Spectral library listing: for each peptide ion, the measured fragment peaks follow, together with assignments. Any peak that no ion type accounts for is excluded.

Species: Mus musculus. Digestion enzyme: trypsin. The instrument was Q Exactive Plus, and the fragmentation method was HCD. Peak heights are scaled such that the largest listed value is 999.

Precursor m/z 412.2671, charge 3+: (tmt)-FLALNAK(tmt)
BEGIN PEAKS
120.081 | 104 [immonium F]
230.169 | 620 [cleaved tag]
349.242 | 111 [a1]
376.274 | 562 [y1]
377.237 | 449 [b1]
447.311 | 367 [y2]
462.325 | 102 [a2]
490.320 | 675 [b2]
533.363 | 91 [a3]
544.327 | 248 [y3-NH3]
561.357 | 999 [b3]
657.409 | 53 [y4-NH3]
674.441 | 90 [b4]
END PEAKS
Conf.: confident

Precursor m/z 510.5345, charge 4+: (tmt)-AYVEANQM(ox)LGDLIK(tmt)
BEGIN PEAKS
101.071 | 36 [immonium Q]
102.055 | 76 [immonium E]
186.087 | 50 [int(AN)]
199.180 | 133 [int(LI-CO)]
227.174 | 54 [int(LI)]
230.169 | 195 [cleaved tag]
233.131 | 46 [int(M(ox)L-CO)]
243.108 | 59 [int(NQ)]
245.183 | 27 [y2++]
261.126 | 27 [int(M(ox)L)]
273.211 | 42 [a1]
276.100 | 25 [int(QM(ox))]
286.139 | 58 [int(LGD)]
301.206 | 167 [b1]
314.144 | 26 [int(ANQ)]
359.248 | 19 [y1-NH3]
376.274 | 999 [y1]
390.142 | 20 [int(NQM(ox))]
433.174 | 26 [int(M(ox)LGD)]
436.274 | 62 [a2]
464.269 | 334 [b2]
489.358 | 262 [y2]
535.343 | 47 [a3]
563.337 | 248 [b3]
602.443 | 56 [y3]
692.379 | 311 [b4]
717.466 | 19 [y4]
763.416 | 138 [b5]
774.488 | 38 [y5]
877.456 | 55 [b6]
1005.516 | 31 [b7]
END PEAKS
Conf.: confident